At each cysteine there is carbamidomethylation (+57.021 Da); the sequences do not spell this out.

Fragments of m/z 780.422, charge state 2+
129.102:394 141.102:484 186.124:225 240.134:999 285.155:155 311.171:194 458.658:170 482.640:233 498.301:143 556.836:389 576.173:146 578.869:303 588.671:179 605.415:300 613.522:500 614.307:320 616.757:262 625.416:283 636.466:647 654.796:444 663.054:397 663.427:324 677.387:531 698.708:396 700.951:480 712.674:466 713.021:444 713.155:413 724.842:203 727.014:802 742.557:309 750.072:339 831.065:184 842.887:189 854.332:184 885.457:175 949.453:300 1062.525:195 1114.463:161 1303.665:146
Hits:
#1 KAGAYAGSALYRGFK (prob. 0.60)
Precursor neutral mass: 1558.829 Da
Ions assigned: b3-NH3 240.13, y1-H2O 129.10, b4-NH3 311.17, y12 1303.67

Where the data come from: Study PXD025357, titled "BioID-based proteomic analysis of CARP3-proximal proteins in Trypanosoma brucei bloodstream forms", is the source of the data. Derived from Trypanosoma brucei. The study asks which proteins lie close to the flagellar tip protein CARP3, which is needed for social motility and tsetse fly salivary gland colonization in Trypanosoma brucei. The sample: material: cells; time: bloodstream form. Cleavage enzyme: trypsin. The instrument was Q Exactive. Fragment m/z values are singly charged equivalents where a charge could be assigned, and as recorded otherwise.